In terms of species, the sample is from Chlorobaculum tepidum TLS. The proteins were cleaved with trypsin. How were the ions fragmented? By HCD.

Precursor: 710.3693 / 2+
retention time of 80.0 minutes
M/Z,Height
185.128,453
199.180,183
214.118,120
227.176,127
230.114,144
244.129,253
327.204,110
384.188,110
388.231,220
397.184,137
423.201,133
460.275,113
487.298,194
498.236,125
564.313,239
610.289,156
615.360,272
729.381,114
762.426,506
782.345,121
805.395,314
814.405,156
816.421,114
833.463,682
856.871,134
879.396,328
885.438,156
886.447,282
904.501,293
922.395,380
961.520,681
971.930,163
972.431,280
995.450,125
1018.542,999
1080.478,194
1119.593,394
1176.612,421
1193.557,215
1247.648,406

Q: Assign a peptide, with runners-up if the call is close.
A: TAAGTGGAAFQVVNR
Confidence: 0.99

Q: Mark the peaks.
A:
* 214.118 = int VN
* 230.114 = int AGT
* 244.129 = b3
* 327.204 = int QVV
* 384.188 = b5-H2O
* 388.231 = y3
* 487.298 = y4
* 498.236 = b7-H2O
* 615.360 = y5
* 762.426 = y6
* 833.463 = y7
* 904.501 = y8
* 961.520 = y9
* 1018.542 = y10
* 1119.593 = y11
* 1176.612 = y12
* 1247.648 = y13
Another precursor seems to contribute: IILNSPGDSNYAR [z=2] - b2 227.176, y7 782.345, y8 879.396, y10 1080.478, y11 1193.557